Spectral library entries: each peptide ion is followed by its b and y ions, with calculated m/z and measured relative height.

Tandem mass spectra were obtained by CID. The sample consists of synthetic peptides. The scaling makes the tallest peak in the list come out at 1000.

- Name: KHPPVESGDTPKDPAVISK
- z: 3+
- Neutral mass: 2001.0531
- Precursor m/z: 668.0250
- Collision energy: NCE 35
234.145=4[y2] 259.171=1[y5^2]
266.161=34[b2] 280.171=2[b5^2]
307.697=1[y6^2] 347.229=4[y3]
363.214=4[b3] 365.211=2[y7^2]
388.208=1[b7^2] 416.719=2[b8^2]
429.258=3[y8^2] 446.297=2[y4]
460.267=1[b4] 474.233=2[b9^2]
477.785=12[y9^2] 517.334=2[y5]
528.308=30[y10^2] 573.283=7[b11^2]
585.822=3[y11^2] 614.333=74[y12^2]
614.387=74[y6] 637.330=9[b12^2]
657.849=21[y13^2] 688.378=3[b6]
694.844=38[b13^2] 722.370=3[y14^2]
729.414=5[y7] 743.370=3[b14^2]
775.410=6[b7] 778.889=5[b15^2]
820.430=53[y16^2] 828.423=13[b16^2]
832.431=2[b8] 857.509=4[y8]
868.957=1000[y17^2] 884.965=25[b17^2]
928.481=52[b18^2] 937.486=56[y18^2]
947.458=11[b9] 954.562=5[y9]
1048.506=5[b10] 1055.609=7[y10]
1145.559=1[b11] 1170.636=1[y11]
1314.690=1[y13]

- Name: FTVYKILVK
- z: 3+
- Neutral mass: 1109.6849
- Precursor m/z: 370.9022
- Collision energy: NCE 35
147.113=43[y1] 180.136=7[y3^2]
236.678=75[y4^2] 246.181=47[y2]
249.123=190[b2] 300.726=38[y5^2]
320.179=26[b5^2] 348.192=32[b3]
359.265=159[y3] 376.721=4[b6^2]
382.257=137[y6^2] 431.792=1000[y7^2]
472.349=65[y4] 482.315=429[y8^2]
482.797=418[b8^2] 511.255=49[b4]
600.444=34[y5] 639.350=29[b5]
752.434=10[b6] 763.508=29[y6]
865.518=5[b7]

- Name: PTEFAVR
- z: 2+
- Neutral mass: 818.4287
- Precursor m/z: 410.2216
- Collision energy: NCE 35
175.119=55[y1] 199.108=223[b2]
246.650=1[y4^2] 274.187=46[y2]
311.171=9[y5^2] 328.150=82[b3]
345.224=151[y3] 361.695=10[y6^2]
475.219=44[b4] 492.293=397[y4]
546.256=27[b5] 621.336=1000[y5]
645.324=26[b6] 722.383=504[y6]

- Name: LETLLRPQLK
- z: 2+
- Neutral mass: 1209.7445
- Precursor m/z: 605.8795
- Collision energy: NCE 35
243.134=132[b2] 260.197=43[y2]
321.208=4[y5^2] 344.182=98[b3]
377.750=16[y6^2] 388.255=10[y3]
412.255=15[b7^2] 434.292=30[y7^2]
457.266=48[b4] 476.285=84[b8^2]
484.816=1000[y8^2] 485.308=1000[y4]
532.827=51[b9^2] 549.338=139[y9^2]
570.350=28[b5] 641.409=276[y5]
726.451=366[b6] 754.493=298[y6]
823.504=17[b7] 867.577=114[y7]
951.562=211[b8] 968.625=331[y8]
1064.646=215[b9] 1097.668=22[y9]

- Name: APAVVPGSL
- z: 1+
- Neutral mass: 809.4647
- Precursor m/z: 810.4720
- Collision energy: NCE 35
240.134=22[b3] 276.155=3[y3]
339.203=243[b4] 373.208=602[y4]
438.271=1000[b5] 472.277=201[y5]
535.324=35[b6] 571.345=13[y6]
592.345=46[b7] 642.382=7[y7]
679.377=194[b8] 739.435=10[y8]

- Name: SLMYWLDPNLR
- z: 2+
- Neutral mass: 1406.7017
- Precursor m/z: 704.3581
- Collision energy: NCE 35
201.123=12[b2] 288.203=18[y2]
332.164=142[b3] 364.208=11[y6^2]
402.246=24[y3] 457.248=19[y7^2]
495.227=170[b4] 499.299=629[y4]
538.780=68[y8^2] 604.300=374[y9^2]
614.326=1000[y5] 660.842=38[y10^2]
681.307=332[b5] 727.410=729[y6]
794.391=430[b6] 909.417=326[b7]
913.489=663[y7] 1006.470=6[b8]
1076.552=327[y8] 1120.513=12[b9]
1207.593=55[y9] 1233.597=71[b10]
1320.677=1[y10]

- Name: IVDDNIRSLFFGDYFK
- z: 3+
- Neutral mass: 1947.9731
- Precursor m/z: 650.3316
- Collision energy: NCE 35
213.160=28[b2] 229.126=1[y3^2]
294.181=1[y2] 315.150=1[y5^2]
328.187=4[b3] 388.684=8[y6^2]
413.725=6[b7^2] 443.214=5[b4]
457.241=13[b8^2] 457.245=13[y3]
462.219=14[y7^2] 513.783=31[b9^2]
557.257=6[b5] 562.277=6[y9^2]
572.271=8[y4] 587.317=33[b10^2]
629.293=51[y5] 640.327=35[y10^2]
660.851=7[b11^2] 670.341=5[b6]
689.362=2[b12^2] 696.869=6[y11^2]
746.875=4[b13^2] 753.891=24[y12^2]
776.361=62[y6] 811.404=45[y13^2]
826.442=5[b7] 828.407=4[b14^2]
868.918=1000[y14^2] 901.941=4[b15^2]
913.474=11[b8] 918.452=135[y15^2]
923.430=74[y7] 1026.558=12[b9]
1036.514=1[y8] 1123.546=4[y9]
1173.626=5[b10]

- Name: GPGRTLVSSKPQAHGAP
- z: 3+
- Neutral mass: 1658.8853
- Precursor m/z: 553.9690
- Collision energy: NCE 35
187.108=12[y2] 212.103=24[b3]
235.130=4[b5^2] 244.129=10[y3]
291.672=16[b6^2] 339.172=20[y7^2]
341.206=24[b7^2] 368.204=61[b4]
381.188=13[y4] 403.219=7[y8^2]
428.238=8[b9^2] 446.735=19[y9^2]
452.225=25[y5] 469.252=25[b5]
490.251=26[y10^2] 492.285=557[b10^2]
540.812=24[b11^2] 580.284=14[y6]
582.336=12[b6] 604.841=8[b12^2]
640.359=58[b13^2] 646.852=5[y13^2]
677.337=123[y7] 681.404=73[b7]
708.889=154[b14^2] 737.400=51[b15^2]
753.413=3[y15^2] 768.436=24[b8]
772.918=1000[b16^2] 805.432=7[y8]
855.468=38[b9] 892.464=6[y9]
979.496=8[y10] 983.563=4[b10]
1078.564=5[y11]

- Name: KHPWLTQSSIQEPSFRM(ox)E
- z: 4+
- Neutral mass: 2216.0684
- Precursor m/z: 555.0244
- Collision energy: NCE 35
182.111=1[b3^2] 226.102=8[y3^2]
255.147=3[b6^3] 266.161=35[b2]
275.150=4[b4^2] 295.096=18[y2]
299.636=11[y4^2] 326.843=5[b8^3]
331.692=19[b5^2] 343.152=4[y5^2]
363.214=8[b3] 382.216=24[b6^2]
391.679=505[y6^2] 393.549=33[b10^3]
436.235=187[b11^3] 446.245=119[b7^2]
451.197=38[y3] 456.200=42[y7^2]
489.761=64[b8^2] 511.600=135[b13^3]
520.229=45[y8^2] 549.293=29[b4]
576.771=20[y9^2] 589.819=253[b10^2]
598.265=110[y4] 620.287=16[y10^2]
641.667=23[b16^3] 653.849=392[b11^2]
662.377=51[b5] 663.803=27[y11^2]
685.297=132[y5] 690.679=76[b17^3]
696.998=64[y17^3] 718.370=1000[b12^2]
727.833=15[y12^2] 763.425=22[b6]
778.357=6[y13^2] 782.350=257[y6]
810.412=14[b14^2] 891.484=9[b7]
911.393=30[y7] 976.465=1[y16^2]
978.516=6[b8] 1035.515=1[b17^2]
1039.451=3[y8] 1065.548=1[b9]
1152.535=1[y9] 1178.632=2[b10]
1239.567=1[y10]

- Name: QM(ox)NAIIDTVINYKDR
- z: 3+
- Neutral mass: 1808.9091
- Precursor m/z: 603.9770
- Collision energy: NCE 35
175.119=16[y1] 276.101=19[b2]
290.146=24[y2] 291.156=8[y4^2]
348.177=27[y5^2] 390.144=3[b3]
404.719=78[y6^2] 418.241=23[y3]
454.253=39[y7^2] 461.181=17[b4]
504.777=134[y8^2] 562.291=322[y9^2]
574.265=25[b5] 581.304=56[y4]
618.833=752[y10^2] 675.375=1000[y11^2]
687.349=14[b6] 695.347=83[y5]
710.893=107[y12^2] 760.893=10[b13^2]
767.915=440[y13^2] 802.376=8[b7]
808.431=149[y6] 818.406=57[b14^2]
841.433=28[y14^2] 903.424=8[b8]
907.500=13[y7] 1002.492=7[b9]
1008.547=12[y8] 1115.577=2[b10]
1123.574=10[y9] 1229.620=1[b11]
1236.658=3[y10]

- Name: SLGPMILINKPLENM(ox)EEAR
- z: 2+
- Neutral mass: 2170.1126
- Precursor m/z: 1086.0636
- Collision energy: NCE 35
355.198=14[b4] 375.199=87[y3]
486.238=42[b5] 504.241=35[y4]
534.318=11[b10^2] 599.322=106[b6]
616.801=19[y10^2] 639.386=25[b12^2]
651.277=54[y5] 673.822=15[y11^2]
712.406=132[b7] 730.364=23[y12^2]
765.320=161[y6] 786.906=81[y13^2]
825.490=270[b8] 834.447=18[b15^2]
843.448=82[y14^2] 894.362=87[y7]
908.968=63[y15^2] 939.533=133[b9]
957.495=213[y16^2] 963.489=24[b17^2]
986.006=462[y17^2] 1007.446=52[y8]
1042.548=179[y18^2] 1067.628=438[b10]
1104.499=1000[y9] 1164.681=40[b11]
1232.594=260[y10] 1277.765=59[b12]
1346.637=622[y11] 1406.808=137[b13]
1459.721=390[y12] 1520.850=42[b14]
1572.805=344[y13] 1667.886=3[b15]
1685.889=40[y14] 1796.928=15[b16]
1816.930=14[y15] 1913.982=2[y16]
1925.971=51[b17] 1997.008=30[b18]

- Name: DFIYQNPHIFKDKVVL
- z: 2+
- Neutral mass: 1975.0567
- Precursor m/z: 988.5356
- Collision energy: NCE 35
330.239=9[y3] 376.187=52[b3]
458.334=23[y4] 481.308=9[y8^2]
539.250=105[b4] 573.361=23[y5]
598.364=25[y10^2] 638.311=17[b10^2]
655.385=8[y11^2] 667.309=18[b5]
701.456=41[y6] 702.359=47[b11^2]
719.414=15[y12^2] 759.872=42[b12^2]
781.352=41[b6] 800.946=96[y13^2]
823.920=212[b13^2] 848.524=105[y7]
857.488=389[y14^2] 873.454=651[b14^2]
922.988=1000[b15^2] 931.022=306[y15^2]
961.608=81[y8] 1015.463=53[b8]
1098.667=22[y9] 1128.547=165[b9]
1195.720=124[y10] 1275.616=104[b10]
1309.763=52[y11] 1403.711=30[b11]
1437.821=10[y12] 1518.738=44[b12]
1600.885=13[y13] 1646.833=6[b13]
1713.969=2[y14]